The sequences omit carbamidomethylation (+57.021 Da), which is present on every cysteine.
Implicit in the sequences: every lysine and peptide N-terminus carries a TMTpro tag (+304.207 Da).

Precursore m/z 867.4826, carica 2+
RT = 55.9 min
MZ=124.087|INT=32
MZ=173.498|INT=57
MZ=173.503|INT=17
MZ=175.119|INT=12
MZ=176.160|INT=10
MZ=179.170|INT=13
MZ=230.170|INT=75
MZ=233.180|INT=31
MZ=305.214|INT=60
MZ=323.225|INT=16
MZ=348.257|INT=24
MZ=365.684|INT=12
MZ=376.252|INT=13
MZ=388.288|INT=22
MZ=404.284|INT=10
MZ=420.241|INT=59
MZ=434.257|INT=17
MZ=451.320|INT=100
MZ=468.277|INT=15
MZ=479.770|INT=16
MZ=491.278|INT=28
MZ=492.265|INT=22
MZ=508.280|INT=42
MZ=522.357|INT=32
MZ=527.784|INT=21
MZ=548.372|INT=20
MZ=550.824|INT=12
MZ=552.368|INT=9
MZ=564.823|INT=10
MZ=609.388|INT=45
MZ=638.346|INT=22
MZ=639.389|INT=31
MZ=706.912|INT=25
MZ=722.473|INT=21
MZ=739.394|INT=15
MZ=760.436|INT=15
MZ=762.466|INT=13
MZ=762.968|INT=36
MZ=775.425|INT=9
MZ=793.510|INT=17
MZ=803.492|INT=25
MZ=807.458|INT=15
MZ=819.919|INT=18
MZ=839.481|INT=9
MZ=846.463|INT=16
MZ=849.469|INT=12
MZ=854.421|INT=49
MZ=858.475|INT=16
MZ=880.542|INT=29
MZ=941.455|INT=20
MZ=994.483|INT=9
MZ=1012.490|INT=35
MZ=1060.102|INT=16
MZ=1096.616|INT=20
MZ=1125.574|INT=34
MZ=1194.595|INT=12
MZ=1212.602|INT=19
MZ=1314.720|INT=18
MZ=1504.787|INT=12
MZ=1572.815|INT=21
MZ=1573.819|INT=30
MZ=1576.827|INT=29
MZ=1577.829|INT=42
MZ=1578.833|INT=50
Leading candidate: DAFTDSALSAK
Posterior probability: 99%
Modifications: only the fixed ones
Elemental formula: C64[13C]14H126N14[15N]4O25
Precursor mass error: +0.8 ppm
Share of listed intensity explained: 41%
Bond coverage: 10 of 10
Protein: Ataxin 2 (Atxn2, A0A8I5ZRB2)
Protein positions: 452-462
Residues whose order the peaks leave open: none
Assigned peaks:
mz,ion
451.320,y1
305.214,intact tag
420.241,b1
854.421,b5
609.388,y3
1012.490,b7
1125.574,b8
522.357,y2
880.542,y6
491.278,b2
638.346,b3
722.473,y4
1096.616,y8
941.455,b6
1212.602,b9
1314.720,y10
793.510,y5
858.475,precursor-H2O++
739.394,b4
1194.595,b9-H2O
994.483,b7-H2O

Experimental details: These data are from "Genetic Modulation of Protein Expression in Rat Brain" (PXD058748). The sample material stems from Rattus norvegicus. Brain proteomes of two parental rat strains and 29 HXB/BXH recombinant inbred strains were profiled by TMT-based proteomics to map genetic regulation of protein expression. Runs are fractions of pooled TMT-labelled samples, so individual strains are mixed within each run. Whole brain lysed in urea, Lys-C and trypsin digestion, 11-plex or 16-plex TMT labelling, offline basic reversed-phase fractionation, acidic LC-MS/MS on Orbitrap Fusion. Sample details: material: whole brain. The sample was digested using trypsin. Data were collected with HCD fragmentation on Orbitrap Fusion.